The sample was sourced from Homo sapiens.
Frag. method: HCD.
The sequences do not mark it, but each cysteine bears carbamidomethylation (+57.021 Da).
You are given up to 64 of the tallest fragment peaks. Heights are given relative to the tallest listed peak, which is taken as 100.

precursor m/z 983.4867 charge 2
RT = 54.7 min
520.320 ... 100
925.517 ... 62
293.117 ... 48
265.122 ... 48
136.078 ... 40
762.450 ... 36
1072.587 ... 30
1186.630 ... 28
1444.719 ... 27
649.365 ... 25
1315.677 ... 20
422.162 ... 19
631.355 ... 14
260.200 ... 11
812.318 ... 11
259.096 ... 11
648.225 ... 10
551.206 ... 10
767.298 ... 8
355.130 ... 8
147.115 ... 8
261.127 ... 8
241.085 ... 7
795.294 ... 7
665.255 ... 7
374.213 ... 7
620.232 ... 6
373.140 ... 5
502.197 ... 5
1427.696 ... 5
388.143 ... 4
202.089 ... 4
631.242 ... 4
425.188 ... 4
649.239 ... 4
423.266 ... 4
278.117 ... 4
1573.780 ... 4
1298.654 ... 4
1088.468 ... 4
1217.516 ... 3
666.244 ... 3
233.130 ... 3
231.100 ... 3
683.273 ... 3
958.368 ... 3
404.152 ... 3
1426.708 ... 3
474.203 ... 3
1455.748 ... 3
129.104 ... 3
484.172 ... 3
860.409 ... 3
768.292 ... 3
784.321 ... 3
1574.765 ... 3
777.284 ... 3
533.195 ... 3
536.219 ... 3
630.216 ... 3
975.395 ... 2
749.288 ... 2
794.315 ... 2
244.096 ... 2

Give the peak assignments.
147.115 y1 | 260.200 y2 | 423.266 y3 | 520.320 y4 | 649.365 y5 | 762.450 y6 | 925.517 y7 | 1072.587 y8 | 1186.630 y9 | 1315.677 y10 | 1444.719 y11 | 129.104 y1-H2O | 631.355 y5-H2O | 1298.654 y10-NH3 | 1426.708 y11-H2O | 1427.696 y11-NH3 | 860.409 y13-NH3²⁺ | 231.100 EE-CO internal | 233.130 PY-CO internal | 241.085 EE-H2O internal | 244.096 EN internal | 259.096 EE internal | 261.127 PY internal | 265.122 YE-CO internal | 293.117 YE internal | 355.130 EEN-H2O internal | 373.140 EEN internal | 374.213 PYL internal | 388.143 EEE internal | 404.152 YEE-H2O internal | 422.162 YEE internal | 425.188 NFY internal | 551.206 YEEE internal | 136.078 Y immonium

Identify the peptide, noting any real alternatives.
TKYEEENFYLEPYLK
Chance of being right: 95%